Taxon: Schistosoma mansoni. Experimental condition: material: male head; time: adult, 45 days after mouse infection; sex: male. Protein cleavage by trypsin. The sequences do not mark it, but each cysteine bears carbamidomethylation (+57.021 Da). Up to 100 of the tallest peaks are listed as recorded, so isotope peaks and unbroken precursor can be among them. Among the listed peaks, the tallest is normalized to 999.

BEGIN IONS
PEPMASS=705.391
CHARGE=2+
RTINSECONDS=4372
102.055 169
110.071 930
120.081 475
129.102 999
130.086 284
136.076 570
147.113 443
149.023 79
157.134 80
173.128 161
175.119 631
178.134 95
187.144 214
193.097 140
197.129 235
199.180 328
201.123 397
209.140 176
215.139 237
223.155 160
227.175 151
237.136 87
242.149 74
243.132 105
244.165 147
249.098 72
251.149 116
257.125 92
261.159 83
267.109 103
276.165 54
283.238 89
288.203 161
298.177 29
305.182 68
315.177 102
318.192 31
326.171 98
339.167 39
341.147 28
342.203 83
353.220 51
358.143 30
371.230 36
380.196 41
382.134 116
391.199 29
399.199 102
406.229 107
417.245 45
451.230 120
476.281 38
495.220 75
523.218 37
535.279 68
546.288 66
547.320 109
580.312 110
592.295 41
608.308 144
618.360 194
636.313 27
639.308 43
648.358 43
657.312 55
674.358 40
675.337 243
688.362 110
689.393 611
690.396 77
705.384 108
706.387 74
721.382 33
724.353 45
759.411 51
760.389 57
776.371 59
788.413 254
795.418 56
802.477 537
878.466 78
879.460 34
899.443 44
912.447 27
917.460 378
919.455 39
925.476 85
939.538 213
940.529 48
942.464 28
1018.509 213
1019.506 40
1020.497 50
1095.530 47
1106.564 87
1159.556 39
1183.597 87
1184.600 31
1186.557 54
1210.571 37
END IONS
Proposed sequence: LLDEHLAAASTIR
Chance of being right: 0.99
Chemical formula: C61H104N18O20 | Theoretical neutral mass: 1408.7674 Da | Share of listed intensity explained: 34% | Source protein: Golgi SNAP receptor complex member 1 (G4VTW5) | Location: 219-231 | Order not shown by the fragments: S10-T11
Explained peaks: 102.055 [Imm-E] | 110.071 [Imm-H] | 175.119 [y1] | 199.180 [a2] | 227.175 [b2] | 288.203 [y2] | 342.203 [b3] | 382.134 [internal DEH] | 451.230 [internal EHLA] | 476.281 [y4] | 495.220 [internal LDEH] | 547.320 [y5] | 580.312 [a5] | 608.308 [b5] | 618.360 [y6] | 689.393 [y7] | 690.396 [y7 iso1] | 721.382 [b6] | 802.477 [y8] | 939.538 [y9] | 1183.597 [y11] | 1184.600 [y11 iso1]
Probably mixed in: KLEVM(ox)FIETSAK, 2+, precursor 706.38. Ions: 147.113 [y1] | 305.182 [y3] | 371.230 [b3] | 406.229 [y4] | 648.358 [y6] | 795.418 [y7] | 942.464 [y8]